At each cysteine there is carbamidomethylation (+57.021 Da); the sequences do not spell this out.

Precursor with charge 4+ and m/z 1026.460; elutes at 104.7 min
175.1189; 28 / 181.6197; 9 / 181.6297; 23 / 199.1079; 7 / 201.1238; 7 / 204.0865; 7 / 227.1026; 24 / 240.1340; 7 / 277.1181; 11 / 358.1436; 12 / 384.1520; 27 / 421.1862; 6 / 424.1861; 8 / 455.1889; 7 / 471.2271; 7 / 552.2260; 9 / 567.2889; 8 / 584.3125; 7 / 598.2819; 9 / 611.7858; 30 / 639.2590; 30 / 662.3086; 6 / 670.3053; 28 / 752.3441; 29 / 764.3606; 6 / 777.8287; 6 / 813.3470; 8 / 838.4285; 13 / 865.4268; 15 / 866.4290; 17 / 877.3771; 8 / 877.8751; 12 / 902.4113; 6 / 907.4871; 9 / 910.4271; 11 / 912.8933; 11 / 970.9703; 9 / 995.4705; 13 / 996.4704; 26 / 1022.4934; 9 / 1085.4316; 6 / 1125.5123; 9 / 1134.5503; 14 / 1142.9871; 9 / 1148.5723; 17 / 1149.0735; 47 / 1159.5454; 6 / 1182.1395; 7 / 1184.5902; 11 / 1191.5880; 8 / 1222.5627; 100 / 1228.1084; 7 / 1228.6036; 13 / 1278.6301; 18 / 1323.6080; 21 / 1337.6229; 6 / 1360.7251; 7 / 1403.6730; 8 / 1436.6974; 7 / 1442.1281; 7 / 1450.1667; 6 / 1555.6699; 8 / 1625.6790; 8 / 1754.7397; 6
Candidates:
1. KEPDAEPVEGDEEEAQAATTDAPNGDLTPEMILSMMDR: secure
Monoisotopic mass: 4101.7977 Da
Intensity explained: 63%
Backbone bonds with an ion: 19 of 37
Precursor neutral mass: 4101.811 Da
Order not shown by the fragments: K1-E6, P7-V8, G10-E14, A18-A22, P23-D26, M36-D37
Interpreted peaks: 175.1189 y1+, 421.1862 y3+, 552.2260 y4+, 639.2590 y5+, 752.3441 y6+, 865.4268 y7+, 996.4704 y8+, 1125.5123 y9+, 1222.5627 y10+, 611.7858 y10++, 1323.6080 y11+, 662.3086 y11++, 1436.6974 y12+, 910.4271 y16++, 670.3053 b6+, 866.4290 b8+, 995.4705 b9+, 777.8287 b14++, 1625.6790 b15+, 813.3470 b15++, 877.3771 b16++, 912.8933 b17++, 240.1340 b2-H2O+, 227.1026 b4-NH3++, 838.4285 a8+, 199.1079 int(TP), 201.1238 int(LS), 358.1436 int(PEM), 384.1520 int(PNGD), 471.2271 int(PEMI), 584.3125 int(PEMIL), 598.2819 int(PNGDLT), 877.8751 b16++ M+1

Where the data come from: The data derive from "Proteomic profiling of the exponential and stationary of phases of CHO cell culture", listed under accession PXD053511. Source organism: Cricetulus griseus. Recorded for this sample: strain: CHO-K1GS (non-antibody producing); material: cell pellet; medium: CD FortiCHO with 4 mM L-glutamine; treatment: cycloheximide before harvest; dose: 100 µg/ml for 5 min; time: 96 h (exponential phase). Digestion enzyme: trypsin. Setup: Orbitrap Eclipse, HCD.